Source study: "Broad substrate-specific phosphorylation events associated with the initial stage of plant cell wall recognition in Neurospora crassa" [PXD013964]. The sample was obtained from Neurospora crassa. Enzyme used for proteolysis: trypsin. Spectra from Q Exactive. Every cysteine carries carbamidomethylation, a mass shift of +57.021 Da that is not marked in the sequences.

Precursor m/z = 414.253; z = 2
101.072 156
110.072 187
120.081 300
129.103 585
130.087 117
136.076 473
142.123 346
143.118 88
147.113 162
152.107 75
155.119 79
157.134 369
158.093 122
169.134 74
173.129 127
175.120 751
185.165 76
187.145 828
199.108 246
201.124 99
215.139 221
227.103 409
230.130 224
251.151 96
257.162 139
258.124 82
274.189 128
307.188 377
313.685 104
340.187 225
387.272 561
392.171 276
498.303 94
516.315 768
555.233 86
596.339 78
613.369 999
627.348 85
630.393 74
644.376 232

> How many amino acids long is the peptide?
Peptide length = 7 residues.

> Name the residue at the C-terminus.
That is arginine (R).

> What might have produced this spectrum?
#1 ITPEIVR [99%]

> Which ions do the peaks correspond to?
158.093 is y_1-NH3, 175.120 is y_1, 187.145 is a_2, 199.108 is int(TP), 215.139 is b_2, 227.103 is int(PE), 257.162 is y_2-NH3, 274.189 is y_2, 307.188 is y_5 2+, 340.187 is int(PEI), 387.272 is y_3, 498.303 is y_4-H2O, 516.315 is y_4, 596.339 is y_5-NH3, 613.369 is y_5

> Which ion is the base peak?
Ion y_5 is the peak at m/z 613.369: the last 5 residues (PEIVR), charge 1+.

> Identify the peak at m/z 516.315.
Ion y_4 is the peak at m/z 516.315: the last 4 residues (EIVR), charge 1+.